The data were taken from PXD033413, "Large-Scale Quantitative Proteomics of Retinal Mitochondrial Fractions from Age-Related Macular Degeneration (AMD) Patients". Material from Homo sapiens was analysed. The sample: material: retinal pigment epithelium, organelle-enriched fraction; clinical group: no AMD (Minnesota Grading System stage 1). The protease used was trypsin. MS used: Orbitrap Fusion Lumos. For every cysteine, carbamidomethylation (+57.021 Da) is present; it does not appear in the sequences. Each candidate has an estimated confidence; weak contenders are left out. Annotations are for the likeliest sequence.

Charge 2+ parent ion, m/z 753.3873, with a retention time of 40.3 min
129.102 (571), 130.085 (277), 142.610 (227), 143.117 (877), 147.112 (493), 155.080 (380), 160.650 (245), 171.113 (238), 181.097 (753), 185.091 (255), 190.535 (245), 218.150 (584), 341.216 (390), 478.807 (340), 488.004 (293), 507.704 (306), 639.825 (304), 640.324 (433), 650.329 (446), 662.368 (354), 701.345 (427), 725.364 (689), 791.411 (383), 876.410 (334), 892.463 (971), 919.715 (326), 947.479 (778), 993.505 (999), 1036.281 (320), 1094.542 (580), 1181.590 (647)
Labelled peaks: 147.112 is y1; 218.150 is y2; 662.368 is y6; 791.411 is y7; 892.463 is y8; 993.505 is y9; 1094.542 is y10; 1181.590 is y11; 639.825 is y12(2+); 171.113 is b2; 129.102 is y1-18; 130.085 is y1-17; 143.117 is a2; 155.080 is int GP; 185.091 is int PS; 640.324 is y12(2+) iso1
Ranked matches:
1. GIGPSTTTETETIAK: 99%
Theoretical neutral mass: 1504.7621 Da; Backbone bonds with an ion: 10 of 14; Termini: one end was not made by the enzyme; Order not fixed by the main ion series: G1-I2, T10-I13